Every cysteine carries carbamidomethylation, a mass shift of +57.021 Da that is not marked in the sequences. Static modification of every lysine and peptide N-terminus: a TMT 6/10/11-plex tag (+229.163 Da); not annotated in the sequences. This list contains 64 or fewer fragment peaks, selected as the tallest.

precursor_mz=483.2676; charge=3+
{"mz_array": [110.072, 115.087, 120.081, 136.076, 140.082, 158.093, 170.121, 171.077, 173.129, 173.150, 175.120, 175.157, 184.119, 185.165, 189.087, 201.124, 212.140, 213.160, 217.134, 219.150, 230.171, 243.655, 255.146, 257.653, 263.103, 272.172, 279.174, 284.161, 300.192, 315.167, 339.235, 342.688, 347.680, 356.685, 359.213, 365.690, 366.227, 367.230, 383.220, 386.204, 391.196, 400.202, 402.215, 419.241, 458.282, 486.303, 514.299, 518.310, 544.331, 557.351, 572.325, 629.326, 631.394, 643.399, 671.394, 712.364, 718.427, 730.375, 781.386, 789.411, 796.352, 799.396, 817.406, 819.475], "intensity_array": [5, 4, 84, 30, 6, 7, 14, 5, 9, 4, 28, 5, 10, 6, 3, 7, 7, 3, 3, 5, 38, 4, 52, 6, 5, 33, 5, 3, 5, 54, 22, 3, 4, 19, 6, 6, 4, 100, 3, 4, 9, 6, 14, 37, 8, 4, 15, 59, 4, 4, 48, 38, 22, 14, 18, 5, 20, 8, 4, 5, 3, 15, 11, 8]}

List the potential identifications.
HFN[+0.9840]TSLVFPR (confidence 99%)

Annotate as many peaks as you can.
  367.230 b1+
  120.081 Imm-F
  518.310 y4+
  315.167 b3++
  255.146 y2-NH3+
  230.171 tag ion
  629.326 b3+
  419.241 y3+
  272.172 y2+
  175.120 y1+
  339.235 a1+
  631.394 y5+
  718.427 y6+
  356.685 b4-H2O++
  799.396 b5-H2O+
  514.299 b2+
  402.215 y3-NH3+
  817.406 b5+
  184.119 b1++
  173.129 SL-CO internal
  730.375 b4+
  819.475 y7+
  201.124 SL internal
  158.093 y1-NH3+
  400.202 b5-H2O++
  365.690 b4++
  185.165 LV-CO internal
  257.653 b2++
  110.072 Imm-H
  263.103 FN[+0.9840] internal
  171.077 TS-H2O internal
  789.411 a5+
  712.364 b4-H2O+
  300.192 SLV internal
  486.303 a2+
  213.160 LV internal
  189.087 TS internal

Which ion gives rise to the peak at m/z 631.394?
At m/z 631.394 the ion is y5+, which denotes the last 5 residues (LVFPR), charge 1+.